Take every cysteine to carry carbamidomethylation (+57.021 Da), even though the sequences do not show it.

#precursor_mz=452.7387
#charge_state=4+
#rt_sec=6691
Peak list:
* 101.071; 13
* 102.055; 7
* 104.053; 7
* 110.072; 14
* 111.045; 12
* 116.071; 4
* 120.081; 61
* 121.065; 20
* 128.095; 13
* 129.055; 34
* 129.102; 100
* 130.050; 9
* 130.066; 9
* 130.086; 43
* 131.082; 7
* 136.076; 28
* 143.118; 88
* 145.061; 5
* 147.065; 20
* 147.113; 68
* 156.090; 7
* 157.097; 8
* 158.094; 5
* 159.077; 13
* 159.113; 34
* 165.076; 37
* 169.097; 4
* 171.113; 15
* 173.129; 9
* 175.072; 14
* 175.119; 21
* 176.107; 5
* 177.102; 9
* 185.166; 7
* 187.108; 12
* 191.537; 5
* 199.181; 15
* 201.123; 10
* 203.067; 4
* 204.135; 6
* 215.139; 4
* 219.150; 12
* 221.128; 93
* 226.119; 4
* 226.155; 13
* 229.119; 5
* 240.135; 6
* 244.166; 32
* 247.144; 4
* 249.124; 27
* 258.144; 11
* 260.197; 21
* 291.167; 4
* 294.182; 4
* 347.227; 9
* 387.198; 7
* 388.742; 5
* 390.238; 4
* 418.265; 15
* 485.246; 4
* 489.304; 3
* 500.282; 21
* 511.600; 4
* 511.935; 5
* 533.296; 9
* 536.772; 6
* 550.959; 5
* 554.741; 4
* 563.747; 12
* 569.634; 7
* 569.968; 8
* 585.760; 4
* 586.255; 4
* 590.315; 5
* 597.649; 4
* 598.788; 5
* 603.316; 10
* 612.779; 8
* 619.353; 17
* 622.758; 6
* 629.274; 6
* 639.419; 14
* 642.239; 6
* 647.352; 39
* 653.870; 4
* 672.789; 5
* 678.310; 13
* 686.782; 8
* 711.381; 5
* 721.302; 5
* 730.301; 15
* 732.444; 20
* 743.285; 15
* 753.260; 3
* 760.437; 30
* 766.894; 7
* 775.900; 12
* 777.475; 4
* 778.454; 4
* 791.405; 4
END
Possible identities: {"TGVEDKESWHGKPLPK": "99%"}
Mods: none
Chemical formula: C81H126N22O25
Bond coverage: 9 of 15
Observed mass: 1806.926 Da
Residues whose order the peaks leave open: K6-W9, G11-L14
Ions assigned:
  129.10 y1-H2O
  147.11 y1
  130.09 y1-NH3
  244.17 y2
  639.42 y6
  110.07 immonium H
  159.08 b2
  226.16 y2-H2O
  775.90 y13^2+
  258.14 b3
  603.32 precursor^3+
  569.97 y15^3+ isotope
  102.06 immonium E
  131.08 a2
  766.89 y13-H2O^2+
  569.63 y15^3+
  240.14 b3-H2O
  711.38 y12^2+
  388.74 y7^2+
  653.87 y11^2+

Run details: Derived from Homo sapiens. Sample conditions: material: cell line; strain: PEO1. For these spectra the fragmentation method was HCD.